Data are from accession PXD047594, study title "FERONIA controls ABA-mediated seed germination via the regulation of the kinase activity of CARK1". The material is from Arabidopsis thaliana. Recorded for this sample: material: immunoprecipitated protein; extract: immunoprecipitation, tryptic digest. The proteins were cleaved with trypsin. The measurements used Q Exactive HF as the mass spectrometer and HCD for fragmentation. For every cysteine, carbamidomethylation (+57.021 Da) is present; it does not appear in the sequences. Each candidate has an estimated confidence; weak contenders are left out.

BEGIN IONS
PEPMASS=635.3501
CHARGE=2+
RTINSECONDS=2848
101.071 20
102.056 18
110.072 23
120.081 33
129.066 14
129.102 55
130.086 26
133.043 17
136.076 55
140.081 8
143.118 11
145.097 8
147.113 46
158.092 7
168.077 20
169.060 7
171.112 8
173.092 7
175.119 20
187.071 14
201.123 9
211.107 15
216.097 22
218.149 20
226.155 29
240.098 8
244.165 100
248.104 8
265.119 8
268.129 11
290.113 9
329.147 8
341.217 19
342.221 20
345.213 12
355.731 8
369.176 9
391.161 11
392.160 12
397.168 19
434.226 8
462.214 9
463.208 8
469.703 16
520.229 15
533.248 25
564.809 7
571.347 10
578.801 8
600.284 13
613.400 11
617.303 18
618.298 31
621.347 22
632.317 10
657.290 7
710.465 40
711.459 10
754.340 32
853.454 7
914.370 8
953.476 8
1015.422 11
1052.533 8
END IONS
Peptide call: LN(-nh3)GEYPPKAVAK - tentative, 40% / something else - tentative, 60%
Neutral mass: 1268.686 Da
Fragment assignments: 147.11 [y1] | 218.15 [y2] | 613.40 [y6] | 710.47 [y7] | 355.73 [y7++] | 578.80 [y11++] | 211.11 [b2] | 268.13 [b3] | 397.17 [b4] | 657.29 [b6] | 754.34 [b7] | 953.48 [b9] | 1052.53 [b10] | 129.10 [y1-H2O] | 130.09 [y1-NH3] | 201.12 [y2-NH3] | 369.18 [a4] | 102.06 [Imm-E] | 136.08 [Imm-Y]